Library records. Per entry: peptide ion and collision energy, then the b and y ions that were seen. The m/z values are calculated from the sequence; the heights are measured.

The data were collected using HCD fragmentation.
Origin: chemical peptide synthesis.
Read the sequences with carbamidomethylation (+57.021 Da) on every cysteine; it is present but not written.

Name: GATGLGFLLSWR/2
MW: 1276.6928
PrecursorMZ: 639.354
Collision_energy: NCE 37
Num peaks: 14
129.0659 3 b2
175.1190 12 y1
230.1135 5 b3
287.1350 6 b4
361.1983 7 y2
400.2191 2 b5
448.2303 19 y3
561.3143 24 y4
674.3984 27 y5
821.4669 20 y6
878.4883 100 y7
991.5724 16 y8
1048.5939 23 y9
1149.6415 4 y10

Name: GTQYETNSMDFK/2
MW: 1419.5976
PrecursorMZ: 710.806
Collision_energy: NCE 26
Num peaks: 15
147.1128 6 y1
159.0764 8 b2
287.1350 22 b3
294.1812 23 y2
409.2082 14 y3
450.1983 10 b4
540.2487 3 y4
579.2409 3 b5
627.2807 16 y5
631.7715 11 y10^2
741.3236 20 y6
842.3713 54 y7
971.4139 65 y8
1134.4772 100 y9
1262.5358 7 y10

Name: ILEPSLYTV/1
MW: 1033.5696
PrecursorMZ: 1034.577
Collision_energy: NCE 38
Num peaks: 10
118.0863 1 y1
219.1339 38 y2
227.1754 100 b2
356.2180 26 b3
382.1973 14 y3
453.2708 2 b4
495.2813 7 y4
540.3028 10 b5
653.3868 2 b6
679.3661 6 y6

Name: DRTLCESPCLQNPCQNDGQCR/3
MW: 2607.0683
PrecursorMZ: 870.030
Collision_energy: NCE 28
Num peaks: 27
175.1190 3 y1
335.1496 8 y2
431.6898 3 b7^2
486.2671 6 b4
519.1980 5 y8^2
520.2296 27 y4
560.2315 11 b9^2
567.7244 52 y9^2
616.7736 7 b10^2
624.7458 9 y10^2
635.2566 11 y5
646.2977 8 b5
680.8029 4 b11^2
737.8243 4 b12^2
749.2995 18 y6
775.3403 21 b6
862.3723 45 b7
873.8589 4 y14^2
877.3581 19 y7
1037.3888 12 y8
1119.4558 23 b9
1134.4415 100 y9
1232.5398 18 b10
1248.4844 31 y10
1360.5984 18 b11
1376.5430 9 y11
1474.6414 26 b12

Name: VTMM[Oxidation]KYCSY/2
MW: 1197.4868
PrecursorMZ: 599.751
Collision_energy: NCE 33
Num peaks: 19
182.0812 100 y1
201.1234 81 b2
269.1132 74 y2
332.1638 5 b3
429.1439 24 y3
434.1724 2 y6^2
479.1992 11 b4
499.6927 29 y7^2
509.2137 6 b8^2
550.2165 12 y8^2
592.2072 13 y4
607.2942 19 b5
720.3021 84 y5
770.3575 10 b6
867.3375 69 y6
930.3882 8 b7
998.3781 57 y7
1017.4202 7 b8
1099.4257 27 y8

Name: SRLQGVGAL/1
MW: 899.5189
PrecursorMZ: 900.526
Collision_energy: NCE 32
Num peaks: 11
244.1404 98 b2
260.1605 14 y3
357.2245 100 b3
416.2504 26 y5
485.2831 57 b4
542.3045 45 b5
544.3090 45 y6
641.3729 48 b6
657.3930 21 y7
698.3944 31 b7
769.4315 88 b8

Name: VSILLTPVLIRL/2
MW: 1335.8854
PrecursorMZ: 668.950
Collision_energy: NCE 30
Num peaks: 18
132.1019 2 y1
187.1077 11 b2
288.2030 8 y2
300.1918 23 b3
355.7498 5 y6^2
401.2871 3 y3
406.2737 3 y7^2
413.2758 18 b4
514.3712 3 y4
526.3599 3 b5
613.4396 2 y5
627.4076 1 b6
710.4923 100 y6
811.5400 84 y7
924.6241 70 y8
1037.7081 36 y9
1150.7922 6 y10
1237.8242 3 y11